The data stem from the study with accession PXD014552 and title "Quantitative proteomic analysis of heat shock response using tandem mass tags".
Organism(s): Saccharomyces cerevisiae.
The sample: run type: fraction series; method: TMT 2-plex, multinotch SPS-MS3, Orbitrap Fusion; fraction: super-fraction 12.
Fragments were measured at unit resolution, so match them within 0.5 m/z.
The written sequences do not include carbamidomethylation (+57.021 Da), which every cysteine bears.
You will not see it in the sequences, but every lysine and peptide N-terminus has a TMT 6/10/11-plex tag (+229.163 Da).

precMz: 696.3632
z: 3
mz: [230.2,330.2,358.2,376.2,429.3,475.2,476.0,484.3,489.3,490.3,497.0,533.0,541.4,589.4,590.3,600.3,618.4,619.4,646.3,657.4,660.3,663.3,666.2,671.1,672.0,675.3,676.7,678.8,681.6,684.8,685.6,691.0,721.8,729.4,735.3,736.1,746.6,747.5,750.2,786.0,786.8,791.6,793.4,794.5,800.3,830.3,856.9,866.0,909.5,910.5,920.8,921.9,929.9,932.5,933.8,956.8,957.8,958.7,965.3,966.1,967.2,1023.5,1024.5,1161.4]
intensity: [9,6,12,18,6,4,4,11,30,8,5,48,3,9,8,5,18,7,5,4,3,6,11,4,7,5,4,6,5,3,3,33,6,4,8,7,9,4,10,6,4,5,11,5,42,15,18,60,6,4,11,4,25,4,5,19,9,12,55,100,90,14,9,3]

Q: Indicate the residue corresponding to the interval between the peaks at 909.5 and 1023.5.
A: Observed 114.0, residue mass 114.0, matched to asparagine (N).

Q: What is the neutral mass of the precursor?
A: Applying (m/z − 1.00728) × 3 yields 2086.068 Da.

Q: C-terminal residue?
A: K = lysine.

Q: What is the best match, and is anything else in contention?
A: QACGFRDNYQELK [99%]

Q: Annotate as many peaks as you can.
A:
533.0 → b7^2
800.3 → b11^2
489.3 → y2
618.4 → y3
376.2 → y1
830.3 → y11^2
1023.5 → y6
358.2 → b1
793.4 → b5
750.2 → y10^2
746.6 → y4
1024.5 → y6 isotope
589.4 → b3
735.3 → b10^2
490.3 → y2 isotope
619.4 → y3 isotope
429.3 → b2
330.2 → a1
909.5 → y5
600.3 → y3-H2O
646.3 → b4
794.5 → b5 isotope
932.5 → b6-NH3
729.4 → y4-NH3
475.2 → b6^2
747.5 → y4 isotope
910.5 → y5 isotope

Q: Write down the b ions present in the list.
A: b1, b2, b3, b4, b5, b6, b7, b10 and b11.